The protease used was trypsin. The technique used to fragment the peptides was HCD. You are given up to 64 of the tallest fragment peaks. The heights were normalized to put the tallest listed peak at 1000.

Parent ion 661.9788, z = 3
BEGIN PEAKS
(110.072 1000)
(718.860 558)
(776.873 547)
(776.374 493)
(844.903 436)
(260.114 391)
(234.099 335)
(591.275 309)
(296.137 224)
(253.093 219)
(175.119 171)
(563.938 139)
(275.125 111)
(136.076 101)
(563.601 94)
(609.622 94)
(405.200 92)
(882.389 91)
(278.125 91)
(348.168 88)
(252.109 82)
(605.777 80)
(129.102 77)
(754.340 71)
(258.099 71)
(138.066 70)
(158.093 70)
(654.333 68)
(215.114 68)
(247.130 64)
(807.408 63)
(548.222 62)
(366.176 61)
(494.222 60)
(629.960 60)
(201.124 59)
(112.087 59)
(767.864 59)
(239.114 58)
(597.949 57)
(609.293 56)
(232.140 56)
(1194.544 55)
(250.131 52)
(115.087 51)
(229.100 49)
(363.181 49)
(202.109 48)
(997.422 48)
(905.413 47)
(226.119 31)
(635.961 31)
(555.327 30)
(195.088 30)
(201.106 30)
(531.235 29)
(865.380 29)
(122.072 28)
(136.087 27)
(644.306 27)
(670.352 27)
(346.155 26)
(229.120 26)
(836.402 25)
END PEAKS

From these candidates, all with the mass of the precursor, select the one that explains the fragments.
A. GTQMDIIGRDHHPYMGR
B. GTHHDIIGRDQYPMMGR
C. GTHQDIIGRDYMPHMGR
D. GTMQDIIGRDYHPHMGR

Final answer: B, GTHHDIIGRDQYPMMGR. How many b and y ions does each candidate match? 4 for A, 15 for B, 6 for C and 4 for D.

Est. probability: 99%
Fragment ions: 175.12 -> y1, 232.14 -> y2, 363.18 -> y3, 494.22 -> y4, 591.28 -> y5, 754.34 -> y6, 882.39 -> y7, 997.42 -> y8, 605.78 -> y10++, 718.86 -> y12++, 776.37 -> y13++, 844.90 -> y14++, 609.29 -> y15+++, 296.14 -> b3, 548.22 -> b5, 905.41 -> b16++, 158.09 -> y1-NH3, 215.11 -> y2-NH3, 346.16 -> y3-NH3, 767.86 -> y13-NH3++, 278.13 -> b3-H2O, 201.11 -> PM-CO internal, 201.12 -> DI-CO internal, 229.10 -> PM internal, 229.12 -> DI internal, 239.11 -> TH internal, 247.13 -> HH-CO internal, 253.09 -> HD internal, 275.13 -> HH internal, 366.18 -> HDI internal, 110.07 -> imm(H), 112.09 -> imm(R-NH3), 136.08 -> imm(Y), 609.62 -> y15+++ M+1, 776.87 -> y13++ M+1